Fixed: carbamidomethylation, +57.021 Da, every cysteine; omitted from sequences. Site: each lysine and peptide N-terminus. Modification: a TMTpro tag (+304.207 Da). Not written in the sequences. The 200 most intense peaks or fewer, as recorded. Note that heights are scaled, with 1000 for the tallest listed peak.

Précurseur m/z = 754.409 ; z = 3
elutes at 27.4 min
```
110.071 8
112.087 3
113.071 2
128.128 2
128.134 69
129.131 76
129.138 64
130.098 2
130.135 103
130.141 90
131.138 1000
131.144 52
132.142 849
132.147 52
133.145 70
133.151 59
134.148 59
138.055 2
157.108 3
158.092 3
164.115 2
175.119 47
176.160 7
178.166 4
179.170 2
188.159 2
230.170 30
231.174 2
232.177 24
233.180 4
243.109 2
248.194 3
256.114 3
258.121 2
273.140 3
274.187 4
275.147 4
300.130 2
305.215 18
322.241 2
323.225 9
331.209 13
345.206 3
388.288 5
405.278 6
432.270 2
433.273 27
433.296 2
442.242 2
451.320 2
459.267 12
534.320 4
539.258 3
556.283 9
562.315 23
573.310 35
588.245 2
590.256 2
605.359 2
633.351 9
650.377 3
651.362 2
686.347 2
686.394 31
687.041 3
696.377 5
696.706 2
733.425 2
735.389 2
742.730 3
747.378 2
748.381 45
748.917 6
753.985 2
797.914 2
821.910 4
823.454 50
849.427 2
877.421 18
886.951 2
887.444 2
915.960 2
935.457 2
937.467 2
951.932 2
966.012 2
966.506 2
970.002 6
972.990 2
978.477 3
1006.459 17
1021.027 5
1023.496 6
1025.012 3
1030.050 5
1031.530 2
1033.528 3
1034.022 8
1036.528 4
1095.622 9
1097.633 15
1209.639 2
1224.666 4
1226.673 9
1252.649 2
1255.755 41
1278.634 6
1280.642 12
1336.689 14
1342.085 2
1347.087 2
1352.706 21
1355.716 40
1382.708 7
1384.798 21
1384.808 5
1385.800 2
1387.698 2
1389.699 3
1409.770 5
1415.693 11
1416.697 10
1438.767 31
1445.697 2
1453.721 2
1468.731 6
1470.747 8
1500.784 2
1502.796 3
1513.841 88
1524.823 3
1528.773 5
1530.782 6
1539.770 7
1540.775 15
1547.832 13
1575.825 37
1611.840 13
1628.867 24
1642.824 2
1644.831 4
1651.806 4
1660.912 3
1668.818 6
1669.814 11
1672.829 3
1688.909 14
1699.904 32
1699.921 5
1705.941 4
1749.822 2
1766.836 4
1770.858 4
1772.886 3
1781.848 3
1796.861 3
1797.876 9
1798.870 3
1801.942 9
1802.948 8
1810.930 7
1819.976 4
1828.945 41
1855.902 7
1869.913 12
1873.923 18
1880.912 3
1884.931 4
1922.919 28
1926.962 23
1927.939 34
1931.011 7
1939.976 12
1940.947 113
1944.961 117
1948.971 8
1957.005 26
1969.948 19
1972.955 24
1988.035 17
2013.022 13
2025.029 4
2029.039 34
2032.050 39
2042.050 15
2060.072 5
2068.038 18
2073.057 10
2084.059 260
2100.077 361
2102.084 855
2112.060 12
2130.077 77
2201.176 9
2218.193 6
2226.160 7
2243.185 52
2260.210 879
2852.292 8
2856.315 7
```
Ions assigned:
immonium H 110.071
immonium R-NH3 112.087
tag reporter 128.128
tag reporter 128.134
tag reporter 129.131
tag reporter 129.138
tag reporter 130.135
tag reporter 130.141
tag reporter 131.138
tag reporter 131.144
tag reporter 132.142
tag reporter 132.147
tag reporter 133.145
tag reporter 133.151
tag reporter 134.148
y1-H2O 157.108
y1-NH3 158.092
y1 175.119
y2 274.187
whole tag 305.215
y3 331.209
a1 405.278
b1 433.273
y4-NH3 442.242
y4 459.267
a2 534.320
y5-NH3 556.283
b2 562.315
y5 573.310
a3 605.359
b3 633.351
y6 686.394
b4 748.381
y10-NH3(2+) 748.917
y7 823.454
a5 849.427
b5 877.421
b11(2+) 966.012
b11(2+) 13C 966.506
b6 1006.459
y8 1255.755
y9 1384.798
y9 13C 1385.800
b7 1438.767
y10 1513.841
a8 1547.832
b8 1575.825
y11-NH3 1611.840
y11 1628.867
a9 1660.912
b9 1688.909
y12 1699.904
y13-H2O 1810.930
y13 1828.945
b11 1931.011
b12 1988.035
Possible peptides:
1) QEADEEKHLNQGVR (confident)
Mods: only the fixed ones | Formula: C83[13C]14H159N25[15N]4O32 | Calculated monoisotopic mass: 2260.2057 Da | Matched intensity: 48% | Backbone bonds with an ion: 13 of 13 | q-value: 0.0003 | From protein: receptor protein-tyrosine kinase (Epha4, D3ZZK3) | Protein positions: 581-594 | Protein's organism: Rattus norvegicus | Measured neutral mass: 2260.205 Da | Stretches of unproven order: none

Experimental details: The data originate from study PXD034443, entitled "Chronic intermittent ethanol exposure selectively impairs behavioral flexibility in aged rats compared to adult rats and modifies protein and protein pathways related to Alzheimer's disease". The sample is from Rattus norvegicus. The sample: material: hippocampus; time: aged (70 weeks old at start); tmt mix: ethanol gavage and water gavage rats; fraction: 13. Protein cleavage by trypsin. The mass spectrometer was Q Exactive HF.